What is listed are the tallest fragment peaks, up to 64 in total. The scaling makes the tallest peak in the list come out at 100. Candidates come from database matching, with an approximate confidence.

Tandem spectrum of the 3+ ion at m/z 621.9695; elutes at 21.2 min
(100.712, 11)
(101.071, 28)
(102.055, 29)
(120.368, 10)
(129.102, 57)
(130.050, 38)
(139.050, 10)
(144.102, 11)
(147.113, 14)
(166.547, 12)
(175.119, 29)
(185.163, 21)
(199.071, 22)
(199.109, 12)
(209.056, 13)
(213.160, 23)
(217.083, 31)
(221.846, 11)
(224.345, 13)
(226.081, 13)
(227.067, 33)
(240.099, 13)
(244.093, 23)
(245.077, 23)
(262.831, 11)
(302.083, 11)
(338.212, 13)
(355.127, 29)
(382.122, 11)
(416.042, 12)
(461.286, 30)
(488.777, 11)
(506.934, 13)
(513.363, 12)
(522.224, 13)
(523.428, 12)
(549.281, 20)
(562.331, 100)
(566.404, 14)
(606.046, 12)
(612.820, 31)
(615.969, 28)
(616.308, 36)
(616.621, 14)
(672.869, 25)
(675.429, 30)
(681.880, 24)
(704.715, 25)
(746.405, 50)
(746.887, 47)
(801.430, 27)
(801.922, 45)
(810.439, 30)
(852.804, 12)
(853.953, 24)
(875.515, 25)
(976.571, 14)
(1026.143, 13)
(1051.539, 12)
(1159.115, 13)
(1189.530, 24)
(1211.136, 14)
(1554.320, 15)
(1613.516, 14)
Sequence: [+42.0106]-DSQEEEKTEALTSAKR
Reliability: good
Mods: acetylation on the N-terminus; Theoretical neutral mass: 1862.8858 Da; Share of listed intensity explained: 34%; Protein: Gelsolin (GSN, P06396); Protein's organism: Homo sapiens; Neutral mass: 1862.887 Da
Assignments:
mz,ion
101.071,imm. Q
102.055,imm. E
130.050,a1
175.119,y1
217.083,a2
227.067,b2-H2O
245.077,b2
338.212,y6++
355.127,b3-H2O
461.286,y4
488.777,y9++
562.331,y5
615.969,p-H2O+++
616.308,p-H2O+++ isotope
672.869,y12-H2O++

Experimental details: The analysed material came from Homo sapiens. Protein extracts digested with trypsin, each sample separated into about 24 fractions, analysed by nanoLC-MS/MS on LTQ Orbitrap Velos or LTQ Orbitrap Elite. Digestion was done with trypsin. Fragmentation = HCD.